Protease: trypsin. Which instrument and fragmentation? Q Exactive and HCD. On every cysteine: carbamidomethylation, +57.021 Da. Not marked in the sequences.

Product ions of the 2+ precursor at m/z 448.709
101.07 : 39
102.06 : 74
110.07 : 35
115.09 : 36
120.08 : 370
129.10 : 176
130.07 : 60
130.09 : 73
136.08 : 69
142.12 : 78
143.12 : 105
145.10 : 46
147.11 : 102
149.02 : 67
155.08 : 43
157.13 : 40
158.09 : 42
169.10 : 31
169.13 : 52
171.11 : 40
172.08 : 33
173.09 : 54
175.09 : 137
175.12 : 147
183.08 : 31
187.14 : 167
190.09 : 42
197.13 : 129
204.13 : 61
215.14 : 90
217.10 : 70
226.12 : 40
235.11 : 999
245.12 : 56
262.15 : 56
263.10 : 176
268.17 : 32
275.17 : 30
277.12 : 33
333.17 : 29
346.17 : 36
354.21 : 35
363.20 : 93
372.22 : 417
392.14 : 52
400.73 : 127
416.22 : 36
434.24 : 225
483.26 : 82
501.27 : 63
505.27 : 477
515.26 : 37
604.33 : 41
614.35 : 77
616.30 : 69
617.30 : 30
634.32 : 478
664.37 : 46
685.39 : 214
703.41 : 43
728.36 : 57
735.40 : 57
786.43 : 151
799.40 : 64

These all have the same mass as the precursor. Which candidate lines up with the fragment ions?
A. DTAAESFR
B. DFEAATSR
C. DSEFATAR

The answer is B. Count the b and y ions that match: 1 for A, 8 for B and 1 for C.

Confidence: confident
Labelled peaks:
ion	m/z
Imm-E	102.06
Imm-F	120.08
int AT-CO	145.10
int AT-H2O	155.08
y1-NH3+	158.09
int AT	173.09
y1+	175.12
a2+	235.11
y2-NH3+	245.12
y2+	262.15
b2+	263.10
int FE	277.12
y3-NH3+	346.17
y3+	363.20
b3+	392.14
y4-H2O+	416.22
y4+	434.24
y5+	505.27
y6-H2O+	616.30
y6+	634.32